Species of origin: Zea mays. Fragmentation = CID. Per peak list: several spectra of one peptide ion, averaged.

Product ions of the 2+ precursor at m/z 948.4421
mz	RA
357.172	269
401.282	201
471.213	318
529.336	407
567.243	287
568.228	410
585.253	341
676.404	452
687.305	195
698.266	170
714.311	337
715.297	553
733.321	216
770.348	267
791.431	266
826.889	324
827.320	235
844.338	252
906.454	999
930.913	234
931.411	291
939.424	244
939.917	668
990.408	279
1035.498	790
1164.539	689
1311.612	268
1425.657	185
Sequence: ENINNFEEN(+0.98)DFQILR
Confidence: 99%
Monoisotopic mass: 1894.8697 Da
Matched intensity: 87%
Order not shown by the fragments: E1-N2, I13-R15
Annotation: b3 (357.172) | y3 (401.282) | b4 (471.213) | y4 (529.336) | b5-H2O (567.243) | b5-NH3 (568.228) | b5 (585.253) | y5 (676.404) | b6-H2O (714.311) | b6-NH3 (715.297) | y12²⁺ (770.348) | y6 (791.431) | y13²⁺ (826.889) | b7-NH3 (844.338) | y7 (906.454) | p-H2O²⁺ (939.424) | p-NH3²⁺ (939.917) | b8 (990.408) | y8 (1035.498) | y9 (1164.539) | y10 (1311.612) | y11 (1425.657)